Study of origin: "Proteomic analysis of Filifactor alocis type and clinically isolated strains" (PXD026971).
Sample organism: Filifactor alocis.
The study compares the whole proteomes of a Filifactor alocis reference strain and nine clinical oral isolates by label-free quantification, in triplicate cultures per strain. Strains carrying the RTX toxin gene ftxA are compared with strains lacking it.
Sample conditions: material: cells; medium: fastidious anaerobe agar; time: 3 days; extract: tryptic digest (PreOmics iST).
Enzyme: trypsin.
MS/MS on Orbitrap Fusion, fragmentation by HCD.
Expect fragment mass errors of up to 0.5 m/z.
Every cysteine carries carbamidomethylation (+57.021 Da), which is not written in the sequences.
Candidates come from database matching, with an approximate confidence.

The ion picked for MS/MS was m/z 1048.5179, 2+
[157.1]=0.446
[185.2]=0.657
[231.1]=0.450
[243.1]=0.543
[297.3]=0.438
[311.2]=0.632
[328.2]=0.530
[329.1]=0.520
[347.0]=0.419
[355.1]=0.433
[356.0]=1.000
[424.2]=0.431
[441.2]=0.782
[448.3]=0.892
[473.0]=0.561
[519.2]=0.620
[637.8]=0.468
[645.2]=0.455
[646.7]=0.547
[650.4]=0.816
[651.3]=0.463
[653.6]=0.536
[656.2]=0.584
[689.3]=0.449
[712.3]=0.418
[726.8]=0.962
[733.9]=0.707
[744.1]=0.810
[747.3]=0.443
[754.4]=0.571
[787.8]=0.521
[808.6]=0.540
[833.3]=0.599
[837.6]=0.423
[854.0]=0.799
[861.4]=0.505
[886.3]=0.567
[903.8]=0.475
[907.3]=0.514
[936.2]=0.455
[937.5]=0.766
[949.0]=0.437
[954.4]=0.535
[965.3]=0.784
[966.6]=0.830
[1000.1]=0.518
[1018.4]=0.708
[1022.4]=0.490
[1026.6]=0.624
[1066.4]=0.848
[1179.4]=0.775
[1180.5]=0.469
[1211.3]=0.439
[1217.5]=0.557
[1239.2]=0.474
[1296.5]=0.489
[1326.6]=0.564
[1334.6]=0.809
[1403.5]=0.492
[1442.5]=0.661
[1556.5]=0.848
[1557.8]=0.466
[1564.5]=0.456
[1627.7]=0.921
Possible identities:
1) IANGIADDM[Oxidation]ITTTIMATEAK - 0.99
Elemental formula: C87H150N22O33S2; Mass error: +1.7 ppm; Source protein: Coenzyme A biosynthesis bifunctional protein CoaBC (coaBC, D6GR59); Position in protein: 95-114; Organism: Filifactor alocis
Identified fragments: 157.1 is a2, 185.2 is b2, 347.0 is y3, 356.0 is b4, 448.3 is y4, 519.2 is y5, 650.4 is y6, 965.3 is y9, 1066.4 is y10, 1179.4 is y11, 1180.5 is y11 isotope, 1326.6 is y12, 1556.5 is y14, 1627.7 is y15